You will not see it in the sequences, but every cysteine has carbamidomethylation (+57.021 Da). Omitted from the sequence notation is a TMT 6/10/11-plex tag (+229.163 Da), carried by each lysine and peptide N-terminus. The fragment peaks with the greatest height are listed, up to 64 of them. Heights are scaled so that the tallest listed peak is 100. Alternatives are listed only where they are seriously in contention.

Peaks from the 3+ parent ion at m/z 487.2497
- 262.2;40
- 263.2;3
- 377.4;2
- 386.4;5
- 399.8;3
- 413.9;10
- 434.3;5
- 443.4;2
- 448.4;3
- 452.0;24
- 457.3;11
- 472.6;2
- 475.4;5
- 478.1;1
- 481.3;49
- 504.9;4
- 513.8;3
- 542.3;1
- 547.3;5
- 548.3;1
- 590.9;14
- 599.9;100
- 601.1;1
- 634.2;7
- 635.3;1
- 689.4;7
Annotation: y2 = 262.2, y4 = 434.3, y5 = 547.3, y7++ = 386.4, b5 = 689.4, b6++ = 413.9, b7++ = 457.3, b8++ = 513.8, b10++ = 599.9, b7-H2O++ = 448.4, b8-H2O++ = 504.9, b10-H2O++ = 590.9, prec-H2O+++ = 481.3, y5 13C = 548.3
Call: TAATDHSLGDSR - 99%
Modifications: only the fixed ones | Molecular formula: C56[13C]4H99N18[15N]O23 | Precursor mass error: +0.5 ppm | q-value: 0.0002 | Measured neutral mass: 1458.727 Da | Order not fixed by the main ion series: T1-D5, G9-D10, S11-R12

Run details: The material is from Mus musculus. Proteolysis: trypsin. Fragmentation technique: CID. The fragment scans are low resolution (about ±0.5 m/z).